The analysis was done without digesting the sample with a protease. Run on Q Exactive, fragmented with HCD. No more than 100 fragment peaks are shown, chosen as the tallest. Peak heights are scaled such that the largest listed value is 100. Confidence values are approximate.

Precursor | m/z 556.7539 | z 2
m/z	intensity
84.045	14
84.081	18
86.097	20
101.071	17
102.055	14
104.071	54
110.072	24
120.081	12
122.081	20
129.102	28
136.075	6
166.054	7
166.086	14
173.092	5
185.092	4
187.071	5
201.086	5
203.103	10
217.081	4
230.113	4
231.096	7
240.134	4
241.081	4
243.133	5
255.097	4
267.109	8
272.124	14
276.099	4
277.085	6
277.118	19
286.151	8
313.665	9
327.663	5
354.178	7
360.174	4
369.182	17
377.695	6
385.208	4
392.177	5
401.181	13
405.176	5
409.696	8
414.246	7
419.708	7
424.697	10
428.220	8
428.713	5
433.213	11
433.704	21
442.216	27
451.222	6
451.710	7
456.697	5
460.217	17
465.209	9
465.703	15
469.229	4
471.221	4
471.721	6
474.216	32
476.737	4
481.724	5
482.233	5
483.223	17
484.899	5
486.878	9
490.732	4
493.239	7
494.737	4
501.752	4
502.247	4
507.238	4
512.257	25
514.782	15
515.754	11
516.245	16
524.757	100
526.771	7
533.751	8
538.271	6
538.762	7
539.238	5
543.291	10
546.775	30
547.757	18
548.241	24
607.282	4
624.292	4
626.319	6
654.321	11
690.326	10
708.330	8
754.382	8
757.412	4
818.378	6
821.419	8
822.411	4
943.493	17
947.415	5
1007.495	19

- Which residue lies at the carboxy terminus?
  F, that is, phenylalanine.

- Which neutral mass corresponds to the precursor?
  In daltons, 1111.493, from (m/z − 1.00728) × 2.

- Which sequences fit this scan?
  REKEM[+15.9949]QEF (prob. 0.99)

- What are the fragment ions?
  y1: 166.086
b2: 286.151
b3: 414.246
b4: 543.291
b5: 690.326
b6: 818.378
b6++: 409.696
b7: 947.415
b7++: 474.216
y2-H2O: 277.118
y3-H2O: 405.176
b6-CH4SO: 754.382
b6-NH3++: 401.181
b7-H2O++: 465.209
b7-NH3++: 465.703
precursor-CH4SO++: 524.757
precursor-H2O++: 547.757
precursor-NH3++: 548.241
Imm-E-H2O: 84.045
Imm-K-NH3: 84.081
Imm-Q: 101.071
Imm-E: 102.055
Imm-F: 120.081

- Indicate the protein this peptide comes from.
  HIRA-interacting protein 3 (HIRIP3, Q9BW71), residues 3 to 10.